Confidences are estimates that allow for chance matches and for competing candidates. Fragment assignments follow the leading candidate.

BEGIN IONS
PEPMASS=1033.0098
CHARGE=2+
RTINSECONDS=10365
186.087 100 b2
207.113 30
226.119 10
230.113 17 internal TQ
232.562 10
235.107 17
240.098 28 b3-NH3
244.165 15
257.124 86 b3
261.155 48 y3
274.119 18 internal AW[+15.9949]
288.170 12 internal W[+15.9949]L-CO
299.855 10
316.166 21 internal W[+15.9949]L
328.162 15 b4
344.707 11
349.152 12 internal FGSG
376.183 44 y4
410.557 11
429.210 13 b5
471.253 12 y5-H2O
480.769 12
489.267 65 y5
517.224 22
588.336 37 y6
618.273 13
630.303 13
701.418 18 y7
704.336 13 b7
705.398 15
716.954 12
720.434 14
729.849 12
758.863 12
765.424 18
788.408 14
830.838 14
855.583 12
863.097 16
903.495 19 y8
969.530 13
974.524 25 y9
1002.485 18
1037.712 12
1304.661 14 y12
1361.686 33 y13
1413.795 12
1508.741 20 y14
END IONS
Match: NAAATQFGSGWAW[+15.9949]LVLDGGK, probability 90%
Formula: C94H137N25O28 | Monoisotopic mass: 2064.0065 Da | Precursor mass error: -0.7 ppm | Matched intensity: 65% | Bonds covered: 14 of 19 | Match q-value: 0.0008 | Protein: Superoxide dismutase (sodB, Q8KD44) | Protein's organism: Chlorobaculum tepidum | Neutral mass: 2064.005 Da | Order not fixed by the main ion series: N1-A2, S9-W11, G18-K20

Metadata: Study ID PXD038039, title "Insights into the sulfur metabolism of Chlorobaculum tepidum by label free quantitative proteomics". The specimen is from Chlorobaculum tepidum TLS. Sample details: material: whole cell lysate; time: 40 hours post incubation. Proteolytic enzyme: trypsin. The fragments were produced by HCD.